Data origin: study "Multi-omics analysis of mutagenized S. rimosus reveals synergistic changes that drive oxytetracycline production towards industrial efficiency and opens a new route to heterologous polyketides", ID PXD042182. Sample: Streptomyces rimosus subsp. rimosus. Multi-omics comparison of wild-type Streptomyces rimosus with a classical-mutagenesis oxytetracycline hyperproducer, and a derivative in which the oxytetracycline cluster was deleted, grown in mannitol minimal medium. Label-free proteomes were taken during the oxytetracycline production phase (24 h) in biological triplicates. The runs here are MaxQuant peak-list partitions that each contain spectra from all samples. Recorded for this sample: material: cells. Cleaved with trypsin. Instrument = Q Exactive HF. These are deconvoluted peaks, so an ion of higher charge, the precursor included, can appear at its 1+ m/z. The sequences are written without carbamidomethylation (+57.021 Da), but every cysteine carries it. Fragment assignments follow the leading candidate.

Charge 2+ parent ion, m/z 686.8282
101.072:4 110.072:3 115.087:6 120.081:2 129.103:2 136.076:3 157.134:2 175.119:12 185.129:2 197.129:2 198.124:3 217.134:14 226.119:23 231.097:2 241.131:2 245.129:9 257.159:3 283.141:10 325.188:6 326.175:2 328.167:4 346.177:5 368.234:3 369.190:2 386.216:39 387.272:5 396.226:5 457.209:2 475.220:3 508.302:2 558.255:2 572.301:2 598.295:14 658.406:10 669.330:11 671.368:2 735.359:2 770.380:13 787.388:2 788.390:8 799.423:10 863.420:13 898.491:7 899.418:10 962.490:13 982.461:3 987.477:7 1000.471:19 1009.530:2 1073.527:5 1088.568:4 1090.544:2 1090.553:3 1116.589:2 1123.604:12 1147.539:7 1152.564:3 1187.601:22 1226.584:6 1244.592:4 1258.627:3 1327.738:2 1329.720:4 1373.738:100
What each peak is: y1 (175.12); y3 (386.22); y5 (598.30); y6 (669.33); y7 (770.38); y8 (899.42); y9 (1000.47); y10 (1147.54); y11 (1244.59); b3 (226.12); y3-17 (369.19); y9-18 (982.46); y11-18 (1226.58); a2 (101.07); a3 (198.12); int PFT-18 (328.17); int PFT (346.18); int PFTE (475.22); imm. F (120.08)
Sequence: GAPFTETAPDPNR
Estimated confidence: very high
Chemical formula: C59H89N17O21
Monoisotopic mass: 1371.6419 Da
Precursor error: -0.0 ppm
Matched intensity: 36%
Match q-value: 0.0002
Measured neutral mass: 1371.642 Da